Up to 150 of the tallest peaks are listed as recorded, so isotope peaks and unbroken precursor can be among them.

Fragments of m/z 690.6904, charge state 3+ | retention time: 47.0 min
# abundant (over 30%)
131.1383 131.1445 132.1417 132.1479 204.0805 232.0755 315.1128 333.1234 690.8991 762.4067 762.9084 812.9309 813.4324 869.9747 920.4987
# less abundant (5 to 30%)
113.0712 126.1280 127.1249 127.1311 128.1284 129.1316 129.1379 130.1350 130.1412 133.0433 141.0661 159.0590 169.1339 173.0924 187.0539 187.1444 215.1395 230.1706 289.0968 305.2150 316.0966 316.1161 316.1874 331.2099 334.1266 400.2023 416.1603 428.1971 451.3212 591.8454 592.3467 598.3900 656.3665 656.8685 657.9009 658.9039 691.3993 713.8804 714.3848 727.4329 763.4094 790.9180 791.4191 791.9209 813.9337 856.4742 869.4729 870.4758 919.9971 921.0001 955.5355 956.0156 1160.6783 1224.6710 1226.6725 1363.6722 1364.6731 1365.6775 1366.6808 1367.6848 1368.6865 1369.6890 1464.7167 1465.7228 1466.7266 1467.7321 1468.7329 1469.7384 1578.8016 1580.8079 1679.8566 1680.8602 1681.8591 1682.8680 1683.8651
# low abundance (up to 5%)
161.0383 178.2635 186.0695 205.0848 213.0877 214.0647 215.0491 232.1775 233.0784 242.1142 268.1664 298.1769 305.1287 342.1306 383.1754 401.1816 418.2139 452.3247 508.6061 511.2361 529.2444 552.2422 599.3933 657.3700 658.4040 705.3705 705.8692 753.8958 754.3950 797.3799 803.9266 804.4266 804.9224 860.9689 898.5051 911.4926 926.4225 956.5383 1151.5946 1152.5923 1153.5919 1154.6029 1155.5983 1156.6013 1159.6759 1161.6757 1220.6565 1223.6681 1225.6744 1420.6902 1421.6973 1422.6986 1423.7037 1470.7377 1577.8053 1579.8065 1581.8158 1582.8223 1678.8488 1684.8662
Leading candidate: C[+57.0215]ATITPDEARVEEFK[+304.2071] (confidence 0.99)
Elemental formula: C83[13C]7H145N21[15N]2O30S
Calculated monoisotopic mass: 2069.0424 Da
Explained intensity: 69%
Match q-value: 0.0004
Protein match: Isocitrate dehydrogenase [NADP], mitochondrial (Idh2, P54071)
Taxon: Mus musculus
Assignments: 126.1280 = tag reporter, 127.1249 = tag reporter, 127.1311 = tag reporter, 128.1284 = tag reporter, 129.1316 = tag reporter, 129.1379 = tag reporter, 130.1350 = tag reporter, 130.1412 = tag reporter, 131.1383 = tag reporter, 131.1445 = tag reporter, 132.1417 = tag reporter, 132.1479 = tag reporter, 133.0433 = Imm-C(cam), 173.0924 = int(AT), 187.1444 = int(TI-CO), 204.0805 = a(2), 205.0848 = a(2) isotope, 213.0877 = int(PD), 214.0647 = b(2)-H2O, 215.1395 = int(TI), 232.0755 = b(2), 233.0784 = b(2) isotope, 298.1769 = int(TIT-H2O), 305.1287 = a(3), 305.2150 = tag ion, 315.1128 = b(3)-H2O, 316.1161 = int(DEA), 316.1874 = int(TIT), 333.1234 = b(3), 334.1266 = b(3) isotope, 342.1306 = int(PDE), 428.1971 = b(4)-H2O, 451.3212 = y(1), 452.3247 = y(1) isotope, 529.2444 = b(5)-H2O, 591.8454 = y(7)++, 592.3467 = y(7)++ isotope, 598.3900 = y(2), 599.3933 = y(2) isotope, 656.3665 = y(8)++, 656.8685 = y(8)++ isotope, 657.3700 = y(8)++ 2nd isotope, 705.3705 = y(9)-NH3++, 705.8692 = y(9)-NH3++ isotope, 713.8804 = y(9)++, 714.3848 = y(9)++ isotope, 727.4329 = y(3), 753.8958 = y(10)-NH3++, 754.3950 = y(10)-NH3++ isotope, 762.4067 = y(10)++, 762.9084 = y(10)++ isotope, 763.4094 = y(10)++ 2nd isotope, 803.9266 = y(11)-H2O++, 804.4266 = y(11)-H2O++ isotope, 804.9224 = y(11)-H2O++ 2nd isotope, 812.9309 = y(11)++, 813.4324 = y(11)++ isotope, 813.9337 = y(11)++ 2nd isotope, 856.4742 = y(4), 869.4729 = y(12)++, 869.9747 = y(12)++ isotope, 870.4758 = y(12)++ 2nd isotope, 919.9971 = y(13)++, 955.5355 = y(5), 956.5383 = y(5) isotope

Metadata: Organism: Mus musculus. Recorded for this sample: material: heart. The enzyme used for digestion was trypsin. Peptides were fragmented with HCD and the spectra were recorded on Orbitrap Fusion Lumos.